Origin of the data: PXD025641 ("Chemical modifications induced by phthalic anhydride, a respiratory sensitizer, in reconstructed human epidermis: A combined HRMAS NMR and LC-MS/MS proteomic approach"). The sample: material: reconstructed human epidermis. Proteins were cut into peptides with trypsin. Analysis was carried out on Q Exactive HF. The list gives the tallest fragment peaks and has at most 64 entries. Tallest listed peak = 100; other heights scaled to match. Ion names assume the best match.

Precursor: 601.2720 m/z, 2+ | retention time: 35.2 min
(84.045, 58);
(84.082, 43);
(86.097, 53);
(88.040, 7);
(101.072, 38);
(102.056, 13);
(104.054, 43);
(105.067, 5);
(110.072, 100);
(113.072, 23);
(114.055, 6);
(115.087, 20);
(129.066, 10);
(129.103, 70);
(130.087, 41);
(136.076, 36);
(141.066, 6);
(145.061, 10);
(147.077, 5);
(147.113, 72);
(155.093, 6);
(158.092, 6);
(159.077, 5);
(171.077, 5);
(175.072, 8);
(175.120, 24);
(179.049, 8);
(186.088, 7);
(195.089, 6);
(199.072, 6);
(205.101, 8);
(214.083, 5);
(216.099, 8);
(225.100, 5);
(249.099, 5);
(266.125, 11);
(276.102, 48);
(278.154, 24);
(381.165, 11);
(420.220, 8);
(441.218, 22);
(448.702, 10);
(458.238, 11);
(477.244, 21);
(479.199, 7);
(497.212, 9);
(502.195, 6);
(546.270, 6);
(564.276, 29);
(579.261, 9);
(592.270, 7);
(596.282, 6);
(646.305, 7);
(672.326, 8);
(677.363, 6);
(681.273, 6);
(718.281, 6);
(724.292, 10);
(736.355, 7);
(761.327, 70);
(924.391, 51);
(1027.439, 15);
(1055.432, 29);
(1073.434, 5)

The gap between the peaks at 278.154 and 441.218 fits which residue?
With a residue mass of 163.063, tyrosine (Y) matches the gap of 163.064.

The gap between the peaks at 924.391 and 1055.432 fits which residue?
That is a gap of 131.041, so it matches methionine (M) (residue mass 131.040).

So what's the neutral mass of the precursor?
Computed: 1200.529 Da. Method: (m/z − 1.00728) × 2.

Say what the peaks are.
147.11 -> y1; 278.15 -> y2; 441.22 -> y3; 646.31 -> b5; 761.33 -> b6; 381.17 -> b6++; 924.39 -> b7; 1055.43 -> b8; 129.10 -> y1-H2O; 130.09 -> y1-NH3; 205.10 -> a2; 1027.44 -> a8; 592.27 -> precursor-H2O++; 84.05 -> imm E-H2O; 84.08 -> imm K-NH3; 88.04 -> imm D; 101.07 -> imm Q; 102.06 -> imm E; 104.05 -> imm M; 136.08 -> imm Y

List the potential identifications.
TMRQEDYMK - almost certain

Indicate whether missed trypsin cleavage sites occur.
Total missed: 1 (after R3).

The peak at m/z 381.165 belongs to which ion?
m/z 381.165 represents b6++, namely the first 6 residues (TMRQED), charge 2+.